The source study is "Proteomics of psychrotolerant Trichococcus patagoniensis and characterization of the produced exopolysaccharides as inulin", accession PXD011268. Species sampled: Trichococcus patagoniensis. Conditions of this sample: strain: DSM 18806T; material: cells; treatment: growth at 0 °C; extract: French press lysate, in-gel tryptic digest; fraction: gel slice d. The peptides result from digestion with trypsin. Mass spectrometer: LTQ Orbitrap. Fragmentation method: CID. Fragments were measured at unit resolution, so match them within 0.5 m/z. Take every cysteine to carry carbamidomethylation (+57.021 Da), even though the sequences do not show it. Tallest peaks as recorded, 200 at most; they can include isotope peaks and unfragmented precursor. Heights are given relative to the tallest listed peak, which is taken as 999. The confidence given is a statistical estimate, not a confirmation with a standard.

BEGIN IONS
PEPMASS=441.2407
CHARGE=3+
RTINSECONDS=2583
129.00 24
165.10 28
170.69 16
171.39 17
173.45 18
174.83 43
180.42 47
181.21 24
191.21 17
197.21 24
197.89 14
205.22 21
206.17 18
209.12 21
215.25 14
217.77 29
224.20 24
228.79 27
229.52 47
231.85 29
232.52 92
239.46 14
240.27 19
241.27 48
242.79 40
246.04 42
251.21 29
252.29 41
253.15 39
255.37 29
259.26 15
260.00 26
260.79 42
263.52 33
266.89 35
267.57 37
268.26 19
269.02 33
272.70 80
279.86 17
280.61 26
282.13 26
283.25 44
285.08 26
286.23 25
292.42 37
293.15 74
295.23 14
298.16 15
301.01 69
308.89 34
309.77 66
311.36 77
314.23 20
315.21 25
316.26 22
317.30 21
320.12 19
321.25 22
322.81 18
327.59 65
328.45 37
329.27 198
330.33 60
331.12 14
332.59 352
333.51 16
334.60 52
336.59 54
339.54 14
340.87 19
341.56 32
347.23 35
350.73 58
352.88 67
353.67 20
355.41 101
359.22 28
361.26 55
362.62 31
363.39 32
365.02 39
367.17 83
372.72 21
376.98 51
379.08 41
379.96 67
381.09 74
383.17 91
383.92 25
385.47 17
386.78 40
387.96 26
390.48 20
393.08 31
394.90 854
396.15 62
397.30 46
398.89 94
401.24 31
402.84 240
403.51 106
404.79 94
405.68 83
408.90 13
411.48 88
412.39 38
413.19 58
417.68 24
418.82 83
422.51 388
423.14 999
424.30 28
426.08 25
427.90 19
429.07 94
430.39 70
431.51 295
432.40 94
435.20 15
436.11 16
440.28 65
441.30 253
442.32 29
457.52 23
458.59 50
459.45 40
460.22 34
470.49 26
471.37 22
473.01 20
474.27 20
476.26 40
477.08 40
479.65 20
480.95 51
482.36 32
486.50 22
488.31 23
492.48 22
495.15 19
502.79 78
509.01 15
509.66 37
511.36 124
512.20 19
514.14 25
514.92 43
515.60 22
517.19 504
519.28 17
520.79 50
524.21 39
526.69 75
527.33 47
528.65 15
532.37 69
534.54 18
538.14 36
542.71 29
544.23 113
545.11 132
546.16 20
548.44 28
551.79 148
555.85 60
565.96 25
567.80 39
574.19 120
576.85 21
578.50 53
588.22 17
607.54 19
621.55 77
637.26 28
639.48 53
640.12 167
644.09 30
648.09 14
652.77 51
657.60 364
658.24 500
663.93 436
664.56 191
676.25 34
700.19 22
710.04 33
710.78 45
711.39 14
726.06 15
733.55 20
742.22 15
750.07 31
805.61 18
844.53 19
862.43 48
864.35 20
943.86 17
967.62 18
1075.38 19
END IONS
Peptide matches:
#1 QSIESLFGVDVK - 99%
Modified residues: none
Theoretical neutral mass: 1320.6925 Da
Error: +5.8 ppm
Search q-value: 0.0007
Protein: Large ribosomal subunit protein uL23 (rplW, A0A2T5IPA0)
Measured neutral mass: 1320.700 Da
Order taken from the database: Q1-I3, V9-D10, V11-K12
Fragment annotation: 246.04 y2, 517.19 y5, 332.59 y6²⁺, 864.35 y8, 329.27 b3, 545.11 b5, 658.24 b6, 403.51 b7²⁺, 862.43 b8, 431.51 b8²⁺, 422.51 b8-H2O²⁺, 546.16 b5 13C